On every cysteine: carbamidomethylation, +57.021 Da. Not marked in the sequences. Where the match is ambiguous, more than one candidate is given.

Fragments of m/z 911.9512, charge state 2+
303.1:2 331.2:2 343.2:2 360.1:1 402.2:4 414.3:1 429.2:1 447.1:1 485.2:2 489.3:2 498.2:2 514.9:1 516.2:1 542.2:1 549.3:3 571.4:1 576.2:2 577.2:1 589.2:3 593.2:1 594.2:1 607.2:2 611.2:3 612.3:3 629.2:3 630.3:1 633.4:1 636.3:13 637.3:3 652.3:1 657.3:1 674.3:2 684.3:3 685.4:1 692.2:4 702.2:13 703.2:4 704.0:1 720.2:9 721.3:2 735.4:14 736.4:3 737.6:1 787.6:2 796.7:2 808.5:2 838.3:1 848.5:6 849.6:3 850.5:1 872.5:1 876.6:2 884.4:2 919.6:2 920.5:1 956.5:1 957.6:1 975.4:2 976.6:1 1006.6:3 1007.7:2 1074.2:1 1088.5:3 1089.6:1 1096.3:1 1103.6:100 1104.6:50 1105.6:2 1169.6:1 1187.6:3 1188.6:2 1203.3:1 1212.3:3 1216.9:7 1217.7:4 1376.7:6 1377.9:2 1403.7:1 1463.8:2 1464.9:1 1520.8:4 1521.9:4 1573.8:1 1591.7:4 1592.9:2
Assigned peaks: 303.1 (b3); 402.2 (y4); 549.3 (y5); 589.2 (b6-H2O); 607.2 (b6); 636.3 (y6); 637.3 (y6 isotope); 692.2 (a7); 702.2 (b7-H2O); 720.2 (b7); 721.3 (b7 isotope); 735.4 (y7); 736.4 (y7 isotope); 848.5 (y8); 849.6 (y8 isotope); 919.6 (y9); 920.5 (y9 isotope); 975.4 (b10); 976.6 (b10 isotope); 1006.6 (y10); 1007.7 (y10 isotope); 1088.5 (b11); 1089.6 (b11 isotope); 1103.6 (y11); 1104.6 (y11 isotope); 1187.6 (b12); 1188.6 (b12 isotope); 1376.7 (y13); 1377.9 (y13 isotope); 1463.8 (y14); 1464.9 (y14 isotope); 1520.8 (y15); 1521.9 (y15 isotope)
Peptide: CAAGSCIPSAIVSFAVGR, probability 99%
Mods: only the fixed ones | Calculated monoisotopic mass: 1821.8866 Da | Intensity explained: 75% | Backbone bonds with an ion: 12 of 17 | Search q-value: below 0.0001 | Precursor neutral mass: 1821.888 Da | Order not fixed by the main ion series: C1-A3, A15-R18

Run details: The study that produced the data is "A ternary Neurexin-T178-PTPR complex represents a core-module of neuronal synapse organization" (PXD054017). Species listed for the study: Mus musculus and Rattus norvegicus. Multi-epitope affinity purifications with many antibodies against synaptic proteins, using solubilized mouse brain membranes, were analysed by label-free MS to map trans-synaptic protein networks; IgG and target-knockout APs serve as negative controls. Knockdown of the tetraspanin T178B in cultured neurons tested its role in the Neurexin-T178-PTPR core module. Conditions of this sample: material: brain membrane fraction; treatment: affinity purification with anti-NRX1A; method: Orbitrap Elite, CID top10. Enzyme used for proteolysis: trypsin. Fragment m/z values are accurate only to about 0.5.